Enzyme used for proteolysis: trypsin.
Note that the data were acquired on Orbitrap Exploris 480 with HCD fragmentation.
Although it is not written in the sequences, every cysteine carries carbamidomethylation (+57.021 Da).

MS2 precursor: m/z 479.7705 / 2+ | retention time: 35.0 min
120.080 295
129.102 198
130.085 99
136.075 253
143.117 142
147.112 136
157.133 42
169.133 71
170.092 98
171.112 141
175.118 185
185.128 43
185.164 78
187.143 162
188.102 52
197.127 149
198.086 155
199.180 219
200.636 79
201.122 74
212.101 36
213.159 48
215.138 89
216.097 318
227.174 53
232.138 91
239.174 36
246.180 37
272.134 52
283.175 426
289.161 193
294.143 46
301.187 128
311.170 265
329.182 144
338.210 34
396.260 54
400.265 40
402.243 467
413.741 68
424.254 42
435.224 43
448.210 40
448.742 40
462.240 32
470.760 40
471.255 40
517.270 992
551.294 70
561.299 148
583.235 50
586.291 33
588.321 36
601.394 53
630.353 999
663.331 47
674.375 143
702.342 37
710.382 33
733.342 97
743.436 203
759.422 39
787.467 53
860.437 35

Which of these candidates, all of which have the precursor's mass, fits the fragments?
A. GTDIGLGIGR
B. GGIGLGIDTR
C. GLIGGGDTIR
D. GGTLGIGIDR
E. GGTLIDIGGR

Candidate E, GGTLIDIGGR.

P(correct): 99%
Fragment assignments: 175.118 = y1 +R, 232.138 = y2 +G, 289.161 = y3 +G, 402.243 = y4 +I, 517.270 = y5 +D, 630.353 = y6 +I, 743.436 = y7 +L, 216.097 = b3 +GGT, 329.182 = b4 +L, 272.134 = y3-NH3, 413.741 = y8-H2O++, 198.086 = b3-H2O, 311.170 = b4-H2O, 424.254 = b5-H2O, 188.102 = a3, 301.187 = a4, 470.760 = precursor-H2O++, 471.255 = precursor-NH3++, 143.117 = int(IG-CO), 171.112 = int(IG), 187.143 = int(TL-CO), 197.127 = int(TL-H2O), 199.180 = int(LI-CO), 215.138 = int(TL), 227.174 = int(LI)